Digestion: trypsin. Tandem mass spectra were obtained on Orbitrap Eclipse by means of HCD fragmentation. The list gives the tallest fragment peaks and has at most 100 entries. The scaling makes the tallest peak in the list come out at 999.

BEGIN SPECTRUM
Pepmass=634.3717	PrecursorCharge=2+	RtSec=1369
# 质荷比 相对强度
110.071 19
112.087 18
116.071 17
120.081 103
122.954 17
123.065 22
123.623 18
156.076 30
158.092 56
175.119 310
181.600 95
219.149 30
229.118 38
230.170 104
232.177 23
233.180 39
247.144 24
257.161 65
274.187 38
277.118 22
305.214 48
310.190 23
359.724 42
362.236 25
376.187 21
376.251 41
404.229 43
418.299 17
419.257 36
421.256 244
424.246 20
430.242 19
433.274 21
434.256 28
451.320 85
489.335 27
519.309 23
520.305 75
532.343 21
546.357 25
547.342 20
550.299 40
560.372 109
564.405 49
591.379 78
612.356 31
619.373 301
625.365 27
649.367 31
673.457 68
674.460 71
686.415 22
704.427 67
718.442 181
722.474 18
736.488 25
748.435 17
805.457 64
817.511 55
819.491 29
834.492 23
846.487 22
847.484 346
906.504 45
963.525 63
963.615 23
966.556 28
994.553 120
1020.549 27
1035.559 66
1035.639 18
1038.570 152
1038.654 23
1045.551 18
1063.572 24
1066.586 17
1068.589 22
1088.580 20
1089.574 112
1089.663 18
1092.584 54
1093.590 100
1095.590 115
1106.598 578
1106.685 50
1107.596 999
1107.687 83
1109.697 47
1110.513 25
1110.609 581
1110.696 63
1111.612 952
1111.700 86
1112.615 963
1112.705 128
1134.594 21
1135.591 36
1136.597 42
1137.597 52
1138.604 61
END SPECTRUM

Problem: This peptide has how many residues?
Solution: 9 residues long.

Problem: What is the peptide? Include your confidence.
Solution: {"[+304.2071]-GTGVVEFVR": "very strong"}

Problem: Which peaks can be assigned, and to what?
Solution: y1+ +R 175.119 | y2+ +V 274.187 | y3+ +F 421.256 | y4+ +E 550.299 | y5+ +V 649.367 | y6+ +V 748.435 | y7+ +G 805.457 | y8+ +T 906.504 | b1+ +[+304.2071]-G 362.236 | b3+ +TG 520.305 | b4+ +V 619.373 | b5+ +V 718.442 | b6+ +E 847.484 | b7+ +F 994.553 | y1-NH3+ 158.092 | y2-NH3+ 257.161 | y3-NH3+ 404.229 | a4+ 591.379 | a6+ 819.491 | a7+ 966.556 | p-H2O++ 625.365 | int. VEF 376.187 | immonium R-NH3 112.087 | immonium F 120.081 | intact tag 305.214